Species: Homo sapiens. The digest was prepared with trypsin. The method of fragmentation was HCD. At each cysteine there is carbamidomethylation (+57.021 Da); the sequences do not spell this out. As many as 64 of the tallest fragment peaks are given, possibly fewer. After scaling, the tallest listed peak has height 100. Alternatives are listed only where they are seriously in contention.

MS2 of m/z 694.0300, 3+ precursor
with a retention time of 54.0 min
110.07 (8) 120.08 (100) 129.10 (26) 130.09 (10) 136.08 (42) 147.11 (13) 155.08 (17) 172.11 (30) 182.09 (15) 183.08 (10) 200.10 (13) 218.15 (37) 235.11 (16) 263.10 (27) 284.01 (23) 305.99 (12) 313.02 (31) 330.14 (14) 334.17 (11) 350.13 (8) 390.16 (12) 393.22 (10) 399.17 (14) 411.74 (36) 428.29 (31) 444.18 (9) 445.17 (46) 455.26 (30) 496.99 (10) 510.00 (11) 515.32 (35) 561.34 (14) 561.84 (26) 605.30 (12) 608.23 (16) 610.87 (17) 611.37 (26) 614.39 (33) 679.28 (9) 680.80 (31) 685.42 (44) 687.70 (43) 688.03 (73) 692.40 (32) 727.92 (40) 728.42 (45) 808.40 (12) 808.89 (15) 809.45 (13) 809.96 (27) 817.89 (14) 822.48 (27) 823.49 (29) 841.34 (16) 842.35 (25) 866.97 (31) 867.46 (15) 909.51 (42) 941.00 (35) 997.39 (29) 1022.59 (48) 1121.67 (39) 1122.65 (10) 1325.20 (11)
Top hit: QAFDYAYVVLSHAVSPIAK via the M+1 peak 80%; Q[Deamidated]AFDYAYVVLSHAVSPIAK 10%
The extra dalton could be deamidation or an isotope peak.
Protein's organism: Homo sapiens
Observed mass: 2079.068 Da (M+1 peak)
Fragment assignments, taking the likeliest candidate: {"120.08": "imm(F)", "688.03": "precursor-NH3^3", "1022.59": "y10", "445.17": "b4-NH3", "728.42": "y14^2 iso1", "685.42": "y7", "687.70": "precursor-H2O^3", "909.51": "y9", "136.08": "imm(Y)", "727.92": "y14^2", "1121.67": "y11", "218.15": "y2", "411.74": "y8^2", "515.32": "y5", "614.39": "y6", "692.40": "y13^2", "866.97": "y16^2", "428.29": "y4", "172.11": "a2", "455.26": "y9^2", "823.49": "y8 iso1", "809.96": "y15^2 iso1", "822.48": "y8", "263.10": "int FD", "561.84": "y11^2 iso1", "611.37": "y12^2 iso1", "129.10": "y1-H2O", "842.35": "b7-H2O iso1", "610.87": "y12^2", "841.34": "b7-H2O", "235.11": "int YA", "608.23": "b5-NH3", "182.09": "b2-H2O", "330.14": "b3-NH3", "561.34": "y11^2", "817.89": "b15-NH3^2", "809.45": "y15^2", "200.10": "b2", "147.11": "y1", "334.17": "int AYV", "130.09": "y1-NH3", "183.08": "b2-NH3", "444.18": "b4-H2O", "679.28": "b6-NH3", "350.13": "int DYA", "110.07": "imm(H)"}